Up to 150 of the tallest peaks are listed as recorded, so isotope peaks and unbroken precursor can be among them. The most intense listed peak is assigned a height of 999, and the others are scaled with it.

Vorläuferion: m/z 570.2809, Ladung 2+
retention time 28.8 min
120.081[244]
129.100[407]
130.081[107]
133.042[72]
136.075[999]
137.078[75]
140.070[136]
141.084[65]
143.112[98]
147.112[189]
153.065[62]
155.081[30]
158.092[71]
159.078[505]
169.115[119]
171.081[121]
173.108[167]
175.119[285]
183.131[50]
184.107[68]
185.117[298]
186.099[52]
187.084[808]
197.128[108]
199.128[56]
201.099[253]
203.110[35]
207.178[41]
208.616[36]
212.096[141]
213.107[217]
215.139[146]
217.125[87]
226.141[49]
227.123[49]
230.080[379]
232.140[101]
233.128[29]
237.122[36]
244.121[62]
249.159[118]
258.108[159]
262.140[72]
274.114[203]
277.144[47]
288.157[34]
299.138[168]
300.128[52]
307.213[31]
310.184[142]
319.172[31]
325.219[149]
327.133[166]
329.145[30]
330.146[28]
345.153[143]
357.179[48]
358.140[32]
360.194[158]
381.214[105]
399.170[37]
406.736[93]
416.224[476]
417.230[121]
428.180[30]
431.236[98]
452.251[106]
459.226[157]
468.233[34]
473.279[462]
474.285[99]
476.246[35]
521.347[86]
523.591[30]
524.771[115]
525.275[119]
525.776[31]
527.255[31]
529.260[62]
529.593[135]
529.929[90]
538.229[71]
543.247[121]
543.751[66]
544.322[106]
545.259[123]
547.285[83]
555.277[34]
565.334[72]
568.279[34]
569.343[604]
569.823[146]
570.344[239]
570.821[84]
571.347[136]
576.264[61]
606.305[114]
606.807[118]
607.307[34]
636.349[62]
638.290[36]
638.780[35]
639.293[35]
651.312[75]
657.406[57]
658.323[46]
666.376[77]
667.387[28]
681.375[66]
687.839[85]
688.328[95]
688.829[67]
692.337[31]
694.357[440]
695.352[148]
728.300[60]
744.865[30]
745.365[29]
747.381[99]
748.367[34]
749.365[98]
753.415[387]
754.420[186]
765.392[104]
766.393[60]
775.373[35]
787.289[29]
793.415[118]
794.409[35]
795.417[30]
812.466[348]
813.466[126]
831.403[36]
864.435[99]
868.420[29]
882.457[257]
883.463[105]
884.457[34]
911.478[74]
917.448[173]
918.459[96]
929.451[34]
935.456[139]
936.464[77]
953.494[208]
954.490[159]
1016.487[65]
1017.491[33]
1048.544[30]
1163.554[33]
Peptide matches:
1) DAAESTLAAYK - confident
Modified residues: none
Chemical formula: C49H78N12O19
Monoisotopic mass: 1138.5506 Da
Mass error: -3.0 ppm
Backbone bonds with an ion: 8 of 10
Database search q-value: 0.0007
Stretches of unproven order: D1-A2, A9-Y10
Matched peaks: 147.112: y1, 381.214: y3, 452.251: y4, 565.334: y5, 666.376: y6, 753.415: y7, 882.457: y8, 953.494: y9, 258.108: b3, 864.435: y8-H2O, 159.078: a2, 136.075: immonium Y, 137.078: immonium Y 13C, 754.420: y7 13C, 883.463: y8 13C, 954.490: y9 13C

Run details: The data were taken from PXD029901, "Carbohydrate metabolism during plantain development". Organism: Musa AAB Group. Sample details: material: fruit pulp; extract: phenol extraction, ammonium acetate precipitation, tryptic digest. The protein sample was treated with trypsin for digestion. Mass spectrometer used: Q Exactive.